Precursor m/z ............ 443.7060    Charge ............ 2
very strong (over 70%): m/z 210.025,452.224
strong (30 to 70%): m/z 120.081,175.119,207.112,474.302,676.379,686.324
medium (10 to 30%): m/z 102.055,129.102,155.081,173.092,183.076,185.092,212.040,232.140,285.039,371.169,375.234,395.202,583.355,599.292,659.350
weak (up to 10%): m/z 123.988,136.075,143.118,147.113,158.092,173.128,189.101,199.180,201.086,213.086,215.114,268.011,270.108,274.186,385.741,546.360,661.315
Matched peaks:
mz,ion
175.119,y(1) +R
232.140,y(2) +G
395.202,y(3) +Y
452.224,y(4) +G
599.292,y(5) +F
686.324,y(6) +S
201.086,b(2) +EA
158.092,y(1)-NH3
215.114,y(2)-NH3
183.076,b(2)-H2O
270.108,b(3)-H2O
102.055,a(1)
173.092,a(2)
120.081,imm(F)
136.075,imm(Y)
First choice: EASFGYGR
How sure: 0.99
Modified residues: none; Error: -0.7 ppm; Backbone bonds with an ion: 6 of 7; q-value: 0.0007; Source protein: Purple acid phosphatase (AXG93_107s1180, A0A176WK56); Species: Marchantia polymorpha; Neutral mass: 885.397 Da; Residues the ladder does not order: E1-A2

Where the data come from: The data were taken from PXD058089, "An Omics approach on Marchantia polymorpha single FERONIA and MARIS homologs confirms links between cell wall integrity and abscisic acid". The sample analysed here came from Marchantia polymorpha. Protease used: trypsin. MS instrument: Q Exactive Plus | fragmentation: HCD.